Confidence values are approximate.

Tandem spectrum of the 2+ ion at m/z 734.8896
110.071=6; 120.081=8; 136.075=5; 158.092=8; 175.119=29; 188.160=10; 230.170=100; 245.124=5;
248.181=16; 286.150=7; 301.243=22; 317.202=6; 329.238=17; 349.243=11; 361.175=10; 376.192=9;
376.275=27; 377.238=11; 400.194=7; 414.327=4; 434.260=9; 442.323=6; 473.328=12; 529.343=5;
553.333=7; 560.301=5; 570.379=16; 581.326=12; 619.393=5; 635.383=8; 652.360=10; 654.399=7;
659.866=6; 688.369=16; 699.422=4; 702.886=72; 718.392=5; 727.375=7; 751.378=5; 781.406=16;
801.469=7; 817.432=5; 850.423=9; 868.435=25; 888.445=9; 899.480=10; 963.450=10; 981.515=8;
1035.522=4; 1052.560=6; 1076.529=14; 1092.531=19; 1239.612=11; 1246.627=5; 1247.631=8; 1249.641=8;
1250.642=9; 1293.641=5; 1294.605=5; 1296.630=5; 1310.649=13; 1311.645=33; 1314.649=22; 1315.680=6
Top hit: (tmt)-FGFAESIANQR (confident)
Elemental formula: C63[13C]4H102N17[15N]O19
Mass error: -1.8 ppm
Share of listed intensity explained: 41%
Cleavages seen: 9 of 10
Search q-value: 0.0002
Measured neutral mass: 1467.765 Da
Interpreted peaks: y1 +R 175.12, y6 688.37, y8 +AE 888.45, y9 +F 1035.52, y10 +G 1092.53, b1 +(tmt)-F 377.24, b2 +G 434.26, b3 +F 581.33, b4 +A 652.36, b5 +E 781.41, b6 +S 868.44, b7 +I 981.52, b8 +A 1052.56, y1-NH3 158.09, y2-NH3 286.15, y3-NH3 400.19, b6-H2O 850.42, a1 349.24, a3 553.33, imm. F 120.08, tag ion 230.17

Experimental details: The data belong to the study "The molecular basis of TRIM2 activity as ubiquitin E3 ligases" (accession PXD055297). The study's record names Homo sapiens and Mus musculus. Sample details: method: TMT isobaric labelling, high pH reversed-phase fractionation, nanoLC-MS/MS DDA; fraction: fraction 3. Protease for the digest: trypsin. Fragment ions were generated by HCD.